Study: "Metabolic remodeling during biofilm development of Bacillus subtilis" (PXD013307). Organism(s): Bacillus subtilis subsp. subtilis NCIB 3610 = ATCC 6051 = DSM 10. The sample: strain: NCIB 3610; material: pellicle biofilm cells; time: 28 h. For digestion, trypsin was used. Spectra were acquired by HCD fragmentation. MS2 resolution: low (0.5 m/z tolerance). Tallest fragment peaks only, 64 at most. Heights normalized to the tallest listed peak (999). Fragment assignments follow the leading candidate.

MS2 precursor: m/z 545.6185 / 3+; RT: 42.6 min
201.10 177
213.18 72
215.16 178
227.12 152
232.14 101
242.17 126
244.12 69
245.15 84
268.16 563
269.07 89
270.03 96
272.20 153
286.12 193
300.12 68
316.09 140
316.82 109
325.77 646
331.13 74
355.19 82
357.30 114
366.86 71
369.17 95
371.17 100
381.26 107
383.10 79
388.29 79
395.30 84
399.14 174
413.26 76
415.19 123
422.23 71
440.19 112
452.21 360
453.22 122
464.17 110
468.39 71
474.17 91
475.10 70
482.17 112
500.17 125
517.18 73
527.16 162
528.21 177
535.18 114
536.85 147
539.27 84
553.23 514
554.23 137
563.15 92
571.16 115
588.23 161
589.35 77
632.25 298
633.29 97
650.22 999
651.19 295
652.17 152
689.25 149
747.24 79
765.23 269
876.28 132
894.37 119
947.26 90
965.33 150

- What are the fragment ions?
  y2: 232.14
b3-H2O: 268.16
b3: 286.12
y6(2+): 325.77
b8(2+) or a4: 371.17
y7(2+): 383.10
b4: 399.14
y4: 452.21
y4 isotope: 453.22
b5-H2O: 482.17
b5: 500.17
y5-H2O: 535.18
y5: 553.23
y5 isotope: 554.23
b6: 571.16
y6-H2O: 632.25
y6-H2O isotope: 633.29
y6: 650.22
y6 isotope: 651.19
y7-H2O: 747.24
y7: 765.23
y8: 894.37
y9: 965.33

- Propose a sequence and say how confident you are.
  * ATILTAVAEDPTGYGR - 99%

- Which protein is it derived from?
  Bifunctional protein GlmU (glmU, A0A164YQK0), residues 126 to 141.

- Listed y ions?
  y2, y4, y5, y6, y7, y8 and y9.

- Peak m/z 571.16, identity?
  At m/z 571.16: b6, corresponding to the first 6 residues (ATILTA), charge 1+.

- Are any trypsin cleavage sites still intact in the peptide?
  No missed sites.